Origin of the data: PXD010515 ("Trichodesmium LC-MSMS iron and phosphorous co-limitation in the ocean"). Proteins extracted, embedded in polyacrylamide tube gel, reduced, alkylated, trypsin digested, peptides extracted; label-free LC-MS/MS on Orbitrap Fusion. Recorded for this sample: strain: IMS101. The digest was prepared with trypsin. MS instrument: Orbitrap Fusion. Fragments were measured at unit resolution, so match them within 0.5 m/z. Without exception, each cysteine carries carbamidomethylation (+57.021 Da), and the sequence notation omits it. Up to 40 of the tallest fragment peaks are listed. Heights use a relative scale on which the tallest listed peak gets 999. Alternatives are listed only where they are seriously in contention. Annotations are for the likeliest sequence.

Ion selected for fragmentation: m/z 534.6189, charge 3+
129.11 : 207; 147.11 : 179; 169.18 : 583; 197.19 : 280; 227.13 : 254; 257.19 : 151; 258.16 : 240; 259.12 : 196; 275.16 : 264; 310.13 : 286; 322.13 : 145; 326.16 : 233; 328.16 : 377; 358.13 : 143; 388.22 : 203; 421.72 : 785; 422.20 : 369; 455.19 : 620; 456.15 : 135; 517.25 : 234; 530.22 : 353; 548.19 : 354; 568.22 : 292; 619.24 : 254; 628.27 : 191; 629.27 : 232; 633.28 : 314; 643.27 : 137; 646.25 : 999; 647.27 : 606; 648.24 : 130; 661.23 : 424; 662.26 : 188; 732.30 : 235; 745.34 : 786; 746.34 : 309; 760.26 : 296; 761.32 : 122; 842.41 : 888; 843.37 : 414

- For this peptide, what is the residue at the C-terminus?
  K (lysine).

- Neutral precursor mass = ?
  First m/z − 1.00728, then × 3: 1600.835 Da.

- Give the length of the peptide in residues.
  The peptide has 14 residues.

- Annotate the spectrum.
  y5 646.25 | y7 842.41 | y6 745.34 | y7 2+ 421.72 | b6 661.23 | y7 iso1 843.37 | y6 iso1 746.34 | b7 760.26 | y2 275.16 | y2-NH3 258.16 | y4 517.25 | y5-NH3 629.27 | y3 388.22 | y5-H2O 628.27 | b6 iso1 662.26 | y1 147.11 | y2-H2O 257.19 | b3-H2O 322.13 | b6-H2O 643.27 | b7 iso1 761.32

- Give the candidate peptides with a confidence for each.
  IPETYGVPVEEIQK - secure, 99%

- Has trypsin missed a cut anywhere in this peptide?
  Count: 0.

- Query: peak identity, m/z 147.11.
  The peak at m/z 147.11 is y1: the last residue (K), charge 1+.

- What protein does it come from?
  Fructose-1,6-bisphosphate aldolase (Tery_4099, Q10XB7), residues 252 to 265.